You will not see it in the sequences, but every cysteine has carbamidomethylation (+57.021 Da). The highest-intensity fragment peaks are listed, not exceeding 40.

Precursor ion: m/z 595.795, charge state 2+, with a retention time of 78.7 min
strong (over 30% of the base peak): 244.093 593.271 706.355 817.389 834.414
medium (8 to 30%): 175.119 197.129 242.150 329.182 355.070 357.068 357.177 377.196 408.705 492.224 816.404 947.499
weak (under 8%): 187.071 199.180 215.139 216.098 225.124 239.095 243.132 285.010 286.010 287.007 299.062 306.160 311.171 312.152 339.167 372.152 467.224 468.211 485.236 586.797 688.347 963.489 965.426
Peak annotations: 175.119 -> y1, 306.160 -> y2, 377.196 -> y3, 492.224 -> y4, 593.271 -> y5, 706.355 -> y6, 834.414 -> y7, 947.499 -> y8, 244.093 -> b3, 357.177 -> b4, 485.236 -> b5, 688.347 -> y6-18, 816.404 -> y7-18, 817.389 -> y7-17, 408.705 -> y7-18^2+, 339.167 -> b4-18, 467.224 -> b5-18, 468.211 -> b5-17, 216.098 -> a3, 329.182 -> a4, 187.071 -> internal-GE, 197.129 -> internal-LT-18, 215.139 -> internal-LT, 225.124 -> internal-EI-18, 242.150 -> internal-IQ, 243.132 -> internal-EI
Rank 1: GGEIQLTDAMR (prob. 99%)
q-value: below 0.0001 | Protein: UTP--glucose-1-phosphate uridylyltransferase (galF, O67602) | Position in protein: 225-235 | Organism: Aquifex aeolicus | Neutral mass: 1189.575 Da | Order not shown by the fragments: G1-E3

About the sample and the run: Origin (species): Aquifex aeolicus. Conditions of this sample: strain: VF5; material: cells; medium: SME mineral medium with thiosulfate under H2/CO2; time: late exponential phase; extract: total protein extract (5% SDS), S-Trap digestion. Digestion: trypsin. Fragmentation by HCD; spectra measured on Q Exactive.